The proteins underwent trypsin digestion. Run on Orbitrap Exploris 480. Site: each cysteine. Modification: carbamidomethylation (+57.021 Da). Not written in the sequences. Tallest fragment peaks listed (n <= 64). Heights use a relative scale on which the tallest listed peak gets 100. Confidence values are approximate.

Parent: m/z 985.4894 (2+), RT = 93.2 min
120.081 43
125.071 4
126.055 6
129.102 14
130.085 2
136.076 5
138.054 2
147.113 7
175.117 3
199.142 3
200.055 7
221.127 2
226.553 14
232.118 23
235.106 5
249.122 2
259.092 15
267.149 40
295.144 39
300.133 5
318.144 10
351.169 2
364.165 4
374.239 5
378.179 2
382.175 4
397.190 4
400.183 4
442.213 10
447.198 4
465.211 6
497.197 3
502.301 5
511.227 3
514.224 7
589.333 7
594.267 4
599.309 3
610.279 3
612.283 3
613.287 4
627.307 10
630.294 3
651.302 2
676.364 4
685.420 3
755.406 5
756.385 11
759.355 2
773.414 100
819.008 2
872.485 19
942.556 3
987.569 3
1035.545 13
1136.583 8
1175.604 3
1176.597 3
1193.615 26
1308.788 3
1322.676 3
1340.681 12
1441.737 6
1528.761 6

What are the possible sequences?
FFFSTFGTYVPSSQNLK
Reliability: firm, 99%
Close rivals: n/a

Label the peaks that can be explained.
imm(F)	120.081
y1-H2O+	129.102
y1-NH3+	130.085
imm(Y)	136.076
y1+	147.113
int. TF-CO	221.127
int. FS	235.106
int. TF	249.122
a2+	267.149
b2+	295.144
int. FFS-H2O	364.165
y3+	374.239
int. FFS	382.175
int. PSSQ	400.183
b3+	442.213
y4+	502.301
b4-H2O+	511.227
int. PSSQN	514.224
y5+	589.333
b5-H2O+	612.283
int. PSSQNL	627.307
b5+	630.294
y6+	676.364
y7-H2O+	755.406
y7-NH3+	756.385
b6-H2O+	759.355
y7+	773.414
y8+	872.485
y9+	1035.545
y10+	1136.583
y11-H2O+	1175.604
y11-NH3+	1176.597
y11+	1193.615
y12-H2O+	1322.676
y12+	1340.681
y13+	1441.737
y14+	1528.761

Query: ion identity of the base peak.
For m/z 773.414, the assignment is y7+: the last 7 residues (PSSQNLK), charge 1+.

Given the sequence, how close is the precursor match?
Theoretical m/z = 985.4884, thus error = +1.1 ppm.

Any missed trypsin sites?
The peptide contains none.

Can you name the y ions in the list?
y1, y3, y4, y5, y6, y7, y8, y9, y10, y11, y12, y13 and y14.